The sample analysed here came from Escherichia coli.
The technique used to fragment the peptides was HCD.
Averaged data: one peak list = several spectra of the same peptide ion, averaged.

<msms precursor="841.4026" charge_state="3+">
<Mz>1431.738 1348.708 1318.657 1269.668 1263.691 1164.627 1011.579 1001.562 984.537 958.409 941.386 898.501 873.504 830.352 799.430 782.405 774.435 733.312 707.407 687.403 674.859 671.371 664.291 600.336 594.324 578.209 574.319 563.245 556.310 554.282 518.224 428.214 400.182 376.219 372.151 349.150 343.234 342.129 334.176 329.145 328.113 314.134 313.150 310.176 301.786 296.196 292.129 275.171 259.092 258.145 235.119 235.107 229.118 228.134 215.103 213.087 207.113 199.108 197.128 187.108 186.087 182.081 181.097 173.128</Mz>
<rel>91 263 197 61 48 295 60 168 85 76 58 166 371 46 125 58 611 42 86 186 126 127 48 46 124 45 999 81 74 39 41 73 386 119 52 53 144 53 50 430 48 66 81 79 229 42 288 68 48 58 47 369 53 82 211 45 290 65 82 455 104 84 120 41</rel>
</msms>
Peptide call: DVNAYTSYDETVYQVSLPTTQK (prob. 99%)
PTMs: none; Theoretical neutral mass: 2521.1860 Da; From protein: Probable zinc protease PqqL (pqqL, P31828); Organism: Escherichia coli
Identified fragments: 181.097 (internal PT-H2O); 186.087 (internal NA); 187.108 (a2); 199.108 (internal PT); 207.113 (internal AY-CO); 215.103 (b2); 228.134 (internal QV); 235.107 (internal AY); 258.145 (y2-NH3); 275.171 (y2); 292.129 (internal YQ); 329.145 (b3); 349.150 (internal NAY); 376.219 (y3); 400.182 (b4); 428.214 (internal PTTQ); 556.310 (y5-H2O); 563.245 (b5); 574.319 (y5); 664.291 (b6); 687.403 (y6); 733.312 (b7-H2O); 774.435 (y7); 873.504 (y8); 984.537 (y9-NH3); 1001.562 (y9); 1164.627 (y10); 1263.691 (y11)